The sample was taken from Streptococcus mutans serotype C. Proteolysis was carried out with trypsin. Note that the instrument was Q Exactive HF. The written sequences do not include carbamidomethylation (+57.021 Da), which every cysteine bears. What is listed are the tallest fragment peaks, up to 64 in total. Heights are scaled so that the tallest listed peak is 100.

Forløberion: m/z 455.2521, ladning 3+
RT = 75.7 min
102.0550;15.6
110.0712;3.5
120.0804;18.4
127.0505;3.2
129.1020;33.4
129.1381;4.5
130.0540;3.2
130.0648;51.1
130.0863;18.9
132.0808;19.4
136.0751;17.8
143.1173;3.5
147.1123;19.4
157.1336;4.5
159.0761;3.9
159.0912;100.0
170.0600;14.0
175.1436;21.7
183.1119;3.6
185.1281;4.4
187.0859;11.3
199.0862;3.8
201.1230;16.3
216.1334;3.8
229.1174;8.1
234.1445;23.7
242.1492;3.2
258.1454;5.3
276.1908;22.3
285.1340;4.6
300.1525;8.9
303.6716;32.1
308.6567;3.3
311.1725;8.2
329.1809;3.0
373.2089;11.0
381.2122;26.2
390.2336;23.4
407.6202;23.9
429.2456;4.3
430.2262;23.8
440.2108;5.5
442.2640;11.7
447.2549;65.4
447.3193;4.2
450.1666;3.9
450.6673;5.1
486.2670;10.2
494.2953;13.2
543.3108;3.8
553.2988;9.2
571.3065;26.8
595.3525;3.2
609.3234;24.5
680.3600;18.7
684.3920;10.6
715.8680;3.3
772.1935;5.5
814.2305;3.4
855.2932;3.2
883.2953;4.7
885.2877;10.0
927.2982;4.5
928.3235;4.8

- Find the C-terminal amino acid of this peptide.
  K (lysine).

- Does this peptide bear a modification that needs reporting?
  No, nothing to report.

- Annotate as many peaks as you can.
  147.11 → y1 +K
234.14 → y2 +S
381.21 → y3 +F
494.30 → y4 +I
609.32 → y5 +D
680.36 → y6 +A
258.15 → b2 +KE
329.18 → b3 +A
442.26 → b4 +L
571.31 → b5 +E
684.39 → b6 +L
129.10 → y1-H2O
130.09 → y1-NH3
216.13 → y2-H2O
311.17 → b3-H2O
553.30 → b5-H2O
543.31 → a5
300.15 → LAD internal
102.06 → imm E
120.08 → imm F

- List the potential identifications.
  KEALELADIFSK
Posterior probability: 0.99

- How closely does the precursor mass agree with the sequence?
  The calculated value is m/z 455.2538, and the resulting error is -3.7 ppm.

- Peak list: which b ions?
  b2, b3, b4, b5 and b6.